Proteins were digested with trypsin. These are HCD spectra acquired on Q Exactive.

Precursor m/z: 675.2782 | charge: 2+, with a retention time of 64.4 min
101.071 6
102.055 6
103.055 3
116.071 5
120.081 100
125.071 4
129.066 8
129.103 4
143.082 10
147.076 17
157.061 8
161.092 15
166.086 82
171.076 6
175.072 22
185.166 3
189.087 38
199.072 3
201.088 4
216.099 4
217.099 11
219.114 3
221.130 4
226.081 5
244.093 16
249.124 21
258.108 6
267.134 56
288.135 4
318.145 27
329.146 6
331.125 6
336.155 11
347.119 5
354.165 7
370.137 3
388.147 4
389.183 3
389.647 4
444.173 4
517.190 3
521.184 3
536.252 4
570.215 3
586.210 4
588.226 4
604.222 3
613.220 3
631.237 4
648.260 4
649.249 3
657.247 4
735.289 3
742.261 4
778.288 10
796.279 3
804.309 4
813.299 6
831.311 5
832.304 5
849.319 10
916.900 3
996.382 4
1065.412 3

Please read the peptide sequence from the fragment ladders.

The precursor ion (m/z 675.2782, charge 2+) has a neutral mass of 1348.542 Da.

y series, reading in from the C-terminus, initial value water plus a proton (19.018):
y1 166.086: +147.068 = F
y2 267.134: +101.048 = T
y3 354.165: +87.031 = S
Last y ion to MH+: 995.38 = residues left unassigned

We read the b series from the N-terminus, starting from a proton (1.007):
b2 175.072: +174.065 = possibly S + S
b ion 521.184: +346.112 = tentatively C(+57.02) + W, order unknown
b ion 649.249: +128.065 = Q
b ion 778.288: +129.039 = E
b ion 849.319: +71.031 = A
b ion 996.382: +147.063 = F
What remains between the final b ion and the whole peptide (MH+, less water)? 335.16 = residues left unassigned

From these steps alone: [gap 174.065][gap 346.112]QEAFSTF.

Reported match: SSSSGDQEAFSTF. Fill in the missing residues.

Gap 174.065 -> SS (174.064)
Gap 346.112 -> SSGD (346.112)
Peptide mass: 1348.542 Da (calculated).

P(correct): 0.99
Explained peaks:
101.071 → immonium Q
102.055 → immonium E
120.081 → immonium F
147.076 → a2
157.061 → b2-H2O
161.092 → internal ST-CO
166.086 → y1
171.076 → internal ST-H2O
175.072 → b2
189.087 → internal ST
201.088 → internal EA
219.114 → internal AF
244.093 → b3-H2O
249.124 → y2-H2O
258.108 → internal QE
267.134 → y2
329.146 → internal QEA
331.125 → b4-H2O
336.155 → y3-H2O
347.119 → internal SSGD
354.165 → y3
388.147 → b5-H2O
444.173 → internal DQEA
521.184 → b6
631.237 → b7-H2O
649.249 → b7
778.288 → b8
831.311 → b9-H2O
832.304 → b9-NH3
849.319 → b9
996.382 → b10
1065.412 → b11-H2O